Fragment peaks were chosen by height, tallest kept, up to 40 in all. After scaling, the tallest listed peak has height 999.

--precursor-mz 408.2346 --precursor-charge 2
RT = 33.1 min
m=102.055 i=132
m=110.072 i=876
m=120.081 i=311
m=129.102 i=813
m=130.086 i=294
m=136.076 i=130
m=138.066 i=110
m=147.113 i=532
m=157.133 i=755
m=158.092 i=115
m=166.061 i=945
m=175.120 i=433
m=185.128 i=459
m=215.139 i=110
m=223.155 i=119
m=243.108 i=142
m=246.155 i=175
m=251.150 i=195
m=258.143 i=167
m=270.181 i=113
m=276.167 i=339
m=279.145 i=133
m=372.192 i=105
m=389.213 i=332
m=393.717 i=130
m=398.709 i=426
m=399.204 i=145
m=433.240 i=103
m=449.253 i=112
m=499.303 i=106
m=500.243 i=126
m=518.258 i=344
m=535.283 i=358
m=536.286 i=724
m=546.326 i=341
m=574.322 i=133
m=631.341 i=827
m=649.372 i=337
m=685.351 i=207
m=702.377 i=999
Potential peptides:
1) IALENQK 0.98
Chemical formula: C35H62N10O12; Monoisotopic mass: 814.4549 Da; Error: -0.3 ppm; Cleavages seen: 5 of 6; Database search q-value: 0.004; Source protein: Syntaxin-4 (Stx4, P70452); Location: 261-267; Stretches of unproven order: N5-Q6
Fragment annotation:
102.06,Imm-E
129.10,y1-H2O
130.09,y1-NH3
147.11,y1
157.13,a2
185.13,b2
258.14,y2-NH3
389.21,y3
500.24,y4-H2O
518.26,y4
631.34,y5
685.35,y6-NH3
702.38,y6

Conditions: Derived from Mus musculus. Sample conditions: genotype: wild type; material: heart; extract: integral membrane fraction (carbonate-extracted); time: adult. Proteolytic enzyme: trypsin.